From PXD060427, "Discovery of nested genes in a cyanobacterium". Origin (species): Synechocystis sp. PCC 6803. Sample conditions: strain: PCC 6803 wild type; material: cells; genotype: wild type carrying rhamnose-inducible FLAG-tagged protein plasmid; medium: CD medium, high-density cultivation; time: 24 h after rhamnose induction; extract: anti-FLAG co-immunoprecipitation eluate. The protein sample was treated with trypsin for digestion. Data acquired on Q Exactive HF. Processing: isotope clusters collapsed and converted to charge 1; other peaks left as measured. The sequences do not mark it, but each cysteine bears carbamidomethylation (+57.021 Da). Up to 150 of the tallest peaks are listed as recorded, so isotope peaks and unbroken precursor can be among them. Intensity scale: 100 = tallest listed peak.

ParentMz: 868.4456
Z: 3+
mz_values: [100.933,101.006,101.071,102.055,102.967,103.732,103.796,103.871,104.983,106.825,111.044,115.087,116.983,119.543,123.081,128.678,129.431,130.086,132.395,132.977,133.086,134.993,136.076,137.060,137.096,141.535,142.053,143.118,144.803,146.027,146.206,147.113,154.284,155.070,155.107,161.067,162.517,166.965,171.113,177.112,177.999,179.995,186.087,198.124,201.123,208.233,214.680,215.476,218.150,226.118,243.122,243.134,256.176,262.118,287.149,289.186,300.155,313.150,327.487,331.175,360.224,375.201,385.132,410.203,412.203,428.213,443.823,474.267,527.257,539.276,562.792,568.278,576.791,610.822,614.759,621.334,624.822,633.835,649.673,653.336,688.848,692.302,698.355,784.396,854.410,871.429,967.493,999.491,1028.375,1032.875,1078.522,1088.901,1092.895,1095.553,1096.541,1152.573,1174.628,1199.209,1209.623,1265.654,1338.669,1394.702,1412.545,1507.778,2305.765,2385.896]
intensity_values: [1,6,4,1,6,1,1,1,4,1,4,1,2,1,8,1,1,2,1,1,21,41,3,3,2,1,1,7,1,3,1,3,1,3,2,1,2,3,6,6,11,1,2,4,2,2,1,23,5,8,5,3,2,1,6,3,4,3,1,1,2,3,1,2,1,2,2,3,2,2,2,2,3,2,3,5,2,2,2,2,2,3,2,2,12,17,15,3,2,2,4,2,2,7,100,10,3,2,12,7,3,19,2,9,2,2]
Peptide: VRQGPSNDIQGLELPQSYFNAAAK
Probability correct: 0.99
Mods: none; Elemental formula: C114H179N33O37; Calculated mass: 2602.3140 Da; Matched intensity: 57%; Cleavages seen: 17 of 23; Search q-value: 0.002; Source protein: Phycobiliprotein ApcE (apcE, Q55544); Taxon: Synechocystis sp.
Annotated peaks: 101.071 [imm(Q)] | 102.055 [imm(E)] | 130.086 [y1-NH3] | 136.076 [imm(Y)] | 143.118 [GL-CO internal] | 147.113 [y1] | 171.113 [GL internal] | 186.087 [QG internal] | 198.124 [PQ-CO internal] | 201.123 [y2-NH3] | 218.150 [y2] | 226.118 [PQ internal] | 243.134 [LE internal] | 256.176 [b2] | 262.118 [FN internal] | 289.186 [y3] | 300.155 [GLE internal] | 313.150 [PQS internal] | 360.224 [y4] | 428.213 [QGLE internal] | 474.267 [y5] | 539.276 [b10-H2O++] | 568.278 [b11-NH3++] | 576.791 [b11++] | 621.334 [y6] | 624.822 [b12-NH3++] | 688.848 [b13-H2O++] | 784.396 [y7] | 854.410 [b8] | 871.429 [y8] | 967.493 [b9] | 999.491 [y9] | 1078.522 [b10-NH3] | 1095.553 [b10] | 1096.541 [y10] | 1152.573 [b11] | 1209.623 [y11] | 1265.654 [b12] | 1338.669 [y12] | 1394.702 [b13] | 1507.778 [b14]